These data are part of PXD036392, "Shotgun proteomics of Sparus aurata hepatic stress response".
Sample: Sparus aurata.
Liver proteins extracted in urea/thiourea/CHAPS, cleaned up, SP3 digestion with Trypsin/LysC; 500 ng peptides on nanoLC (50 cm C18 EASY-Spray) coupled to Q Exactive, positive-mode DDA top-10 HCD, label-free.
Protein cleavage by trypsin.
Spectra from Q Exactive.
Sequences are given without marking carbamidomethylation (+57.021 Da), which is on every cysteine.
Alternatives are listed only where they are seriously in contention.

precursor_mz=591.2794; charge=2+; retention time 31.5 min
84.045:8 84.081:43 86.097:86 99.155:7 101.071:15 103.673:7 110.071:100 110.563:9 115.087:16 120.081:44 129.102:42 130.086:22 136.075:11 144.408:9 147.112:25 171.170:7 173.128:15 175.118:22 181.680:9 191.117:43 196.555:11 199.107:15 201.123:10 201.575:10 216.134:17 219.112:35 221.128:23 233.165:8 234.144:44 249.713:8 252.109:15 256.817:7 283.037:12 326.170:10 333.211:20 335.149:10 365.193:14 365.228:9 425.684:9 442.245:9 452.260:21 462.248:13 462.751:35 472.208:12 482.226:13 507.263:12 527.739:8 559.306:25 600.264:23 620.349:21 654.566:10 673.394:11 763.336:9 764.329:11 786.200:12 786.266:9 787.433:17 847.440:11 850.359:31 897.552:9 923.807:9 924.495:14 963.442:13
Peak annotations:
175.118: y1
335.149: y2
472.208: y3
600.264: y4
763.336: y5
850.359: y6
425.684: y6^2
963.442: y7
482.226: y7^2
219.112: b2
191.117: a2
84.045: imm. Q-NH3
86.097: imm. L/I
101.071: imm. Q
110.071: imm. H
120.081: imm. F
136.075: imm. Y
Shortlist:
1) AFLSYQHCR (secure)
Modified residues: only the fixed ones; Formula: C52H76N16O14S; Calculated mass: 1180.5448 Da; Error: -0.4 ppm; Explained intensity: 41%; Cleavages seen: 7 of 8; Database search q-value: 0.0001; Stretches of unproven order: A1-F2
Probably co-isolated: AALHNLPEVSK, charge 2, m/z 589.83; its peaks: y1 147.112, y2 234.144, y3 333.211, b5 507.263, y5 559.306, b6 620.349